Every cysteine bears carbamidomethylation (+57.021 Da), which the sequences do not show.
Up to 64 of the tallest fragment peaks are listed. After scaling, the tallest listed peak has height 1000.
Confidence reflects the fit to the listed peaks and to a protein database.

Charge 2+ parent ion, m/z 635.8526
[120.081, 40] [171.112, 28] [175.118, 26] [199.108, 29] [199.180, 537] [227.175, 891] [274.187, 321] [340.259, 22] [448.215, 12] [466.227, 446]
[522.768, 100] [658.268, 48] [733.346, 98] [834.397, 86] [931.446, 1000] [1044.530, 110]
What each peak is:
171.112  internal-PT-CO
175.118  y1
199.108  internal-PT
199.180  a2
227.175  b2
274.187  y2
340.259  b3
466.227  y8++
522.768  y9++
658.268  internal-PTTQDD
733.346  y6
834.397  y7
931.446  y8
1044.530  y9
Call: LIIPTTQDDVR (almost certain)
Calculated monoisotopic mass: 1269.6929 Da
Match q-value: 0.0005
Taxon: Pseudomonas putida
Neutral mass: 1269.691 Da

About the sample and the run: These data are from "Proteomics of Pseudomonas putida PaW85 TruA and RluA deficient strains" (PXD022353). Origin (species): Pseudomonas putida KT2440. Experimental condition: strain: PaW85 (KT2440 isogenic); material: whole cells; genotype: wild type; medium: M9 glucose + casamino acids; time: mid-log phase. Digestion enzyme: trypsin. The data come from LTQ Orbitrap XL.